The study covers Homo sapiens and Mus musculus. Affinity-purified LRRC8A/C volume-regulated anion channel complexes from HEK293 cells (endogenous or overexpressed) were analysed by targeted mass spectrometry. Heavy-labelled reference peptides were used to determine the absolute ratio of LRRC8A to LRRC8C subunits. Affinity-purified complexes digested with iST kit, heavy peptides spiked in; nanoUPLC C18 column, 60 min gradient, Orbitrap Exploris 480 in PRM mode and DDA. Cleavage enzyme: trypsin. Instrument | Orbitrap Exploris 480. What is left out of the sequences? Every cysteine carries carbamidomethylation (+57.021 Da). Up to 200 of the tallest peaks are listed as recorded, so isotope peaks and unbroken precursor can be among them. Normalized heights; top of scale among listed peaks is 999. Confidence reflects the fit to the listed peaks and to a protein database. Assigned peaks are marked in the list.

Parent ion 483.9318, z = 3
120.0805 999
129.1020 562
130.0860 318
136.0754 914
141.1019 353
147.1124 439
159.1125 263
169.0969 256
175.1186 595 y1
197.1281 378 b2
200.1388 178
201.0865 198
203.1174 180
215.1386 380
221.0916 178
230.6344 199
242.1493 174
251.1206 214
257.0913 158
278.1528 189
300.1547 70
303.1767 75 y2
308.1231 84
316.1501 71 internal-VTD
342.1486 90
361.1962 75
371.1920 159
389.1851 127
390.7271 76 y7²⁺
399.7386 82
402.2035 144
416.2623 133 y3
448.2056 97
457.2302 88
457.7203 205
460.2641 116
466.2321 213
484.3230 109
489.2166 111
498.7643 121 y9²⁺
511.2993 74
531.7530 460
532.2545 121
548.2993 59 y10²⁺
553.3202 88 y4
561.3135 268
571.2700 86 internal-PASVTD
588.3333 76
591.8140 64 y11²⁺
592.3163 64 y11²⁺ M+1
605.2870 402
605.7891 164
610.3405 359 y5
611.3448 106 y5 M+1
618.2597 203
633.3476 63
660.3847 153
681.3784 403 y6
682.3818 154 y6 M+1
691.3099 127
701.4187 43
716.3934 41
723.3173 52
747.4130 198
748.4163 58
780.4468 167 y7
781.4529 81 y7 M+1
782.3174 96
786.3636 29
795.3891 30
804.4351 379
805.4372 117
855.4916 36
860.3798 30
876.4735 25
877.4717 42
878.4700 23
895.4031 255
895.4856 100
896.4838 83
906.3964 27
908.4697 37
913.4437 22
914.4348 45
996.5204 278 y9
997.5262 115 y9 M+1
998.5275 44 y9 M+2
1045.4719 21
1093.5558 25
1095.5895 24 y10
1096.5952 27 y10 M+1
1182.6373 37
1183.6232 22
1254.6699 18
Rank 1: VPASVTDVAGHLQR (99%)
Mods: none
Error: -0.0 ppm
Cleavages seen: 11 of 13
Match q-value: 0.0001
Stretches of unproven order: V1-P2, T6-D7
Likely also present: YGSVTVWR (2+), giving b2 221.0916, b3 308.1231, y2 361.1962, y3 460.2641, y4 561.3135, y5 660.3847, y6 747.4130, y7 804.4351